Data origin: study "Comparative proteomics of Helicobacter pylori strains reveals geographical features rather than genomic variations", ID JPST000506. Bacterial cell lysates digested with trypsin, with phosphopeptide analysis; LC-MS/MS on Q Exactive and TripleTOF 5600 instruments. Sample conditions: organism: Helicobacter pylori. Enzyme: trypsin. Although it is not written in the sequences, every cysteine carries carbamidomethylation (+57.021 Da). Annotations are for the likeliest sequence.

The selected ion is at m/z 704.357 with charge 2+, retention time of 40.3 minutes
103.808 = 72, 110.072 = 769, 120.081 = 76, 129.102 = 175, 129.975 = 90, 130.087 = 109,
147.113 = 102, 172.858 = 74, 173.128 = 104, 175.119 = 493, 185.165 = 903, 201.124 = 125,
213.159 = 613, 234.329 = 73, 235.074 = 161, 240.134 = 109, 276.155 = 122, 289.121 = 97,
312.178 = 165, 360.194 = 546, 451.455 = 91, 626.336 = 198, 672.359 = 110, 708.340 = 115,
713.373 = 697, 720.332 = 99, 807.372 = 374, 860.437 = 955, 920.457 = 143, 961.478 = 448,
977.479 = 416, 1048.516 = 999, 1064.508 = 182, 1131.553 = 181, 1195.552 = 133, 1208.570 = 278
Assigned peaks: 175.119 = y1+ +R; 312.178 = y2+ +H; 626.336 = y5+ +SNI; 713.373 = y6+ +S; 860.437 = y7+ +F; 961.478 = y8+ +T; 1048.516 = y9+ +S; 1195.552 = y10+ +M(ox); 213.159 = b2+ +VI; 360.194 = b3+ +M(ox); 1131.553 = y10-CH4SO+; 185.165 = a2+; 672.359 = p-CH4SO++; 235.074 = M(ox)S internal; 110.072 = Imm-H; 120.081 = Imm-F
Putative peptide: VIM(ox)STFSSNIHR
Assignment confidence: 99%
Mods: oxidation on M3
Intensity explained: 72%
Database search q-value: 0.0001
Source protein: Ribonuclease J (rnj, P56185)
Protein positions: 360-371
Species: Helicobacter pylori
Probable second peptide in the scan: ISGSSGLSDSEIEK, 2+, precursor 704.84. Ions: 147.113 = y1+; 201.124 = b2+; 276.155 = y2+; 807.372 = y7+; 920.457 = y8+; 977.479 = y9+; 1064.508 = y10+; 1208.570 = y12+